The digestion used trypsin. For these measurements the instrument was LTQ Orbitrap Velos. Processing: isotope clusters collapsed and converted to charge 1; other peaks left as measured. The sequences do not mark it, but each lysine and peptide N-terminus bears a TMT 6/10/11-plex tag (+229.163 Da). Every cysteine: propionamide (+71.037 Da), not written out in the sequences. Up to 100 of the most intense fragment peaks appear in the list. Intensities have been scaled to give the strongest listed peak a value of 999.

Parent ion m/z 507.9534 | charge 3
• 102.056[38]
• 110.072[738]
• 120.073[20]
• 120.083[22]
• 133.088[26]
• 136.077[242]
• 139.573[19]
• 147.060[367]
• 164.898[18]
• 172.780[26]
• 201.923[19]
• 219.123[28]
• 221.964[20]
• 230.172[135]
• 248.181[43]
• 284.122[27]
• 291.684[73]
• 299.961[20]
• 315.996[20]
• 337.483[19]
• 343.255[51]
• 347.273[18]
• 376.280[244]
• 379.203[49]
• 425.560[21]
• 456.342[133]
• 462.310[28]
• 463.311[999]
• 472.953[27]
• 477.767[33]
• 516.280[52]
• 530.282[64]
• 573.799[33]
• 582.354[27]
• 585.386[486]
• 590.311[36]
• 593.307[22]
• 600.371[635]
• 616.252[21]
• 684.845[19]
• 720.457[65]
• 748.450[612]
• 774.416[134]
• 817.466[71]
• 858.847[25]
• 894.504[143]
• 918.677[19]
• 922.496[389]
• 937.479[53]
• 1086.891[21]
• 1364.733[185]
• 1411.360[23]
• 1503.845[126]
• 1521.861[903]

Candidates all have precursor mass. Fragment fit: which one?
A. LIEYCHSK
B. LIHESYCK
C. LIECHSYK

A

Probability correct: 99%
Peaks accounted for: 102.06: immonium E | 110.07: immonium H | 136.08: immonium Y | 230.17: whole tag | 291.68: y3-H2O^2 | 343.26: b1 | 376.28: y1 | 379.20: y4-NH3^2 | 456.34: b2 | 463.31: y2 | 530.28: b6^2 | 573.80: b7^2 | 585.39: b3 | 590.31: y7^2 | 600.37: y3 | 720.46: a4 | 748.45: b4 | 774.42: y4 | 894.50: a5 | 922.50: b5 | 937.48: y5 | 1521.86: precursor